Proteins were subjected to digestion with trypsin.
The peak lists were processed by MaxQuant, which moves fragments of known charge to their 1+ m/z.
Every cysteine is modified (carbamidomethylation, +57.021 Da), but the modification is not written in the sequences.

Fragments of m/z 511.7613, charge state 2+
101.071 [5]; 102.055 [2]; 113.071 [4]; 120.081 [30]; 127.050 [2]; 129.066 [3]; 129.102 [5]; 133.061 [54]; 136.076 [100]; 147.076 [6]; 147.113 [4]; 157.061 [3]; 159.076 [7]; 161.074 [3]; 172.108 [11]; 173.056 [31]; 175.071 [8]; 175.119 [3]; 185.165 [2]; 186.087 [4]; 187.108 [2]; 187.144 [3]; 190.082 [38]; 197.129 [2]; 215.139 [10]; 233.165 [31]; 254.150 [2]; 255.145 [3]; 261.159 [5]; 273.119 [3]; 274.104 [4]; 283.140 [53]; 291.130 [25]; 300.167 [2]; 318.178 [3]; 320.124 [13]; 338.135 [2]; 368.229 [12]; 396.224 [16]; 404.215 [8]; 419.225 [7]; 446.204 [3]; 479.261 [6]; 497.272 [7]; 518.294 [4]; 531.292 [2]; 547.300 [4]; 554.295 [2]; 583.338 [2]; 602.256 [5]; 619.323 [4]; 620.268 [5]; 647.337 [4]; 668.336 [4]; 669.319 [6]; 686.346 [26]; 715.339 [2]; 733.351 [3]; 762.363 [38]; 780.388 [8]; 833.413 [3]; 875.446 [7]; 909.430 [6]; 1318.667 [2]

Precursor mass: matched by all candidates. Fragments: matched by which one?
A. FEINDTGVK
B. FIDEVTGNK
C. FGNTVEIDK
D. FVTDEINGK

B, that is, FIDEVTGNK. Looking at matched b and y ions, we get 2 for A, 8 for B, 2 for C and 3 for D.

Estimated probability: 99%
Annotated peaks:
147.113,y1
318.178,y3
419.225,y4
518.294,y5
647.337,y6
875.446,y8
261.159,b2
762.363,b7
129.102,y1-H2O
300.167,y3-H2O
233.165,a2
102.055,imm E
120.081,imm F